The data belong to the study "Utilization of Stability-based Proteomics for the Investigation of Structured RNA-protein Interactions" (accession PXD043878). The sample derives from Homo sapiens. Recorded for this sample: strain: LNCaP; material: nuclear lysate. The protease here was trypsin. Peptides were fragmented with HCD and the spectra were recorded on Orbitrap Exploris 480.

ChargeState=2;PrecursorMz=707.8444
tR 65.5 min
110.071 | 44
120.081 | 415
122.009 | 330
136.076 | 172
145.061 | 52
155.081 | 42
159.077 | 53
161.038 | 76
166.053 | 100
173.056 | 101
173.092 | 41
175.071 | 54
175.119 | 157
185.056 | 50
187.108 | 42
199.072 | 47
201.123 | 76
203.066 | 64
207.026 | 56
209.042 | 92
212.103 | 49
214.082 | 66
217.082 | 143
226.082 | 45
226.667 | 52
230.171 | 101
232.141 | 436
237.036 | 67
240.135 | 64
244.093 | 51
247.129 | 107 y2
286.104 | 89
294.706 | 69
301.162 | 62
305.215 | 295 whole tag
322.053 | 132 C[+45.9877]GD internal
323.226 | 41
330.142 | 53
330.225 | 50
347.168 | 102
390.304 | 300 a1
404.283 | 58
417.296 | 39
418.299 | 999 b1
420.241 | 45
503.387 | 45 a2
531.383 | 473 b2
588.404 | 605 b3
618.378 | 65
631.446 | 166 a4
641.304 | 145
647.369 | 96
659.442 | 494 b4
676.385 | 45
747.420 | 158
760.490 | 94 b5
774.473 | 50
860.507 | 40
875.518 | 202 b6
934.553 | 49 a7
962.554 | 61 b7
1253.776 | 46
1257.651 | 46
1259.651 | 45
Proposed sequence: [+304.2071]-IIGATDSC[+45.9877]GDL
Estimated confidence: secure, 99%
PTMs: a TMTpro tag on the N-terminus and methylthio (MMTS) blocking on C8; Elemental formula: C52[13C]7H100N12[15N]2O21S2; Theoretical neutral mass: 1413.6804 Da; Matched intensity: 47%; Backbone bonds with an ion: 8 of 10; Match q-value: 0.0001; Protein: Chromobox protein homolog 5 (CBX5, P45973); Species: Homo sapiens; Neutral mass: 1413.674 Da; Stretches of unproven order: C8-G9, D10-L11